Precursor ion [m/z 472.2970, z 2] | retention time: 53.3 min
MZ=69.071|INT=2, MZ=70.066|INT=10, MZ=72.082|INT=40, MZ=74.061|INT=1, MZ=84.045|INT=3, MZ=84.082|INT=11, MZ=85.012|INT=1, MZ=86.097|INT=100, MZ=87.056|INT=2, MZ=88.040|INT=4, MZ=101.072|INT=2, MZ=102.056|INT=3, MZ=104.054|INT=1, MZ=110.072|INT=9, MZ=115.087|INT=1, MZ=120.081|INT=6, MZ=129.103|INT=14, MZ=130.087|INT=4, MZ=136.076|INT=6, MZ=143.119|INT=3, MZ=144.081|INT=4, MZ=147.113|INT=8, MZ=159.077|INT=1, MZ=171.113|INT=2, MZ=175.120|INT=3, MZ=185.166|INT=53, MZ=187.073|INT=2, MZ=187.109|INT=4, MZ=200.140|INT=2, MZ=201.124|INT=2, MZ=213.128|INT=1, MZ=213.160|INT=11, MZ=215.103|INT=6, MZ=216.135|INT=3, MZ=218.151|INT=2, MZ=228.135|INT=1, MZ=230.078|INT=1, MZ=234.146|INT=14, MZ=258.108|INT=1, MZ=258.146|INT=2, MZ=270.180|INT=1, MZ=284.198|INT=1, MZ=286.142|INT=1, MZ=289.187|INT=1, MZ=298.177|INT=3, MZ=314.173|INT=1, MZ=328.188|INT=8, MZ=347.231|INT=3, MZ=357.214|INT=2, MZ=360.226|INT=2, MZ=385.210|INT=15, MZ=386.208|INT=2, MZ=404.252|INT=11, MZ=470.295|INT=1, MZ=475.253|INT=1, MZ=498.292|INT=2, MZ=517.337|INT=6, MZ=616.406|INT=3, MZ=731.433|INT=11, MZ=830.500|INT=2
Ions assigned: 147.113 is y1; 234.146 is y2; 347.231 is y3; 404.252 is y4; 517.337 is y5; 616.406 is y6; 731.433 is y7; 830.500 is y8; 213.160 is b2; 328.188 is b3; 129.103 is y1-H2O; 130.087 is y1-NH3; 216.135 is y2-H2O; 357.214 is y7-H2O++; 185.166 is a2; 143.119 is int IG-CO; 171.113 is int IG; 187.109 is int VD-CO; 201.124 is int IS; 215.103 is int VD; 258.146 is int GIS; 270.180 is int VIG; 284.198 is int IGI; 314.173 is int VDV; 385.210 is int DVIG; 72.082 is imm. V; 84.082 is imm. K-NH3; 86.097 is imm. L/I; 88.040 is imm. D
Proposed sequence: LVDVIGISK
Estimated probability: 99%
Modified residues: none
Chemical formula: C43H78N10O13
Precursor mass error: +4.7 ppm
Backbone bonds with an ion: 8 of 8
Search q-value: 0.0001
Taxon: Kuenenia stuttgartiensis
Stretches of unproven order: none

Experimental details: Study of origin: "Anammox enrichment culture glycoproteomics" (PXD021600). Species in the dataset: Candidatus Kuenenia stuttgartensis and Candidatus Brocadia sapporoensis. Sample details: material: enrichment culture biomass. The digesting enzyme was trypsin. Acquisition details: instrument Q Exactive, fragmentation HCD.